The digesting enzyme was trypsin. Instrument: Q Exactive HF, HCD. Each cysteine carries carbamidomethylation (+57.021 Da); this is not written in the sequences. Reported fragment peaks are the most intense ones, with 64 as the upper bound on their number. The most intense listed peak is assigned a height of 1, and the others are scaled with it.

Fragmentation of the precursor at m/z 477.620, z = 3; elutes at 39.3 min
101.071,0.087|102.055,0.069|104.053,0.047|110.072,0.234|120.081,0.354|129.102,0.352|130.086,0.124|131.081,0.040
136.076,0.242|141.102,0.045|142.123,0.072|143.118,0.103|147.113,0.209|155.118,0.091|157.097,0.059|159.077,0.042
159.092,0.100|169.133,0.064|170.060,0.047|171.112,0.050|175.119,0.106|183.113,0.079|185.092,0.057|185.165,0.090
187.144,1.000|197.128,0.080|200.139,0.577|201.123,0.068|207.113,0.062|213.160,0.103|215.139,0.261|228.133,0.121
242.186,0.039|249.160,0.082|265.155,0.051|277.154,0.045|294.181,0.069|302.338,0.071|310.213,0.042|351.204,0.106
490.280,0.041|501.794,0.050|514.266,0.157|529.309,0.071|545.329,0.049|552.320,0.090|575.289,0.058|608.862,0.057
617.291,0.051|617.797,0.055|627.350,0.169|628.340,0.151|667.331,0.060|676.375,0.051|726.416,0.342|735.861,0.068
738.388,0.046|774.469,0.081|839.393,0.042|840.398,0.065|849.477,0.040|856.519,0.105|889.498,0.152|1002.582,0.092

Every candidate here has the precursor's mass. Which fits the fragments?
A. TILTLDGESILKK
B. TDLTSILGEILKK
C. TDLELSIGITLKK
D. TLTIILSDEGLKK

A: TILTLDGESILKK. The counts of b and y ions that match are 8 for A, 1 for B, 1 for C and 6 for D.

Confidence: near certain, 99%
Fragment matches: imm E at 102.06 | y1-H2O at 129.10 | y1-NH3 at 130.09 | y1 at 147.11 | a2 at 187.14 | b2-H2O at 197.13 | b2 at 215.14 | b3-H2O at 310.21 | y9²⁺ at 501.79 | y10²⁺ at 552.32 | y11²⁺ at 608.86 | y7 at 774.47 | y8 at 889.50 | y9 at 1002.58
Probably co-isolated: NIVLYGFK (2+), giving b2 at 228.13 | y2 at 294.18 | y3 at 351.20 | y4 at 514.27 | y5 at 627.35 | y6 at 726.42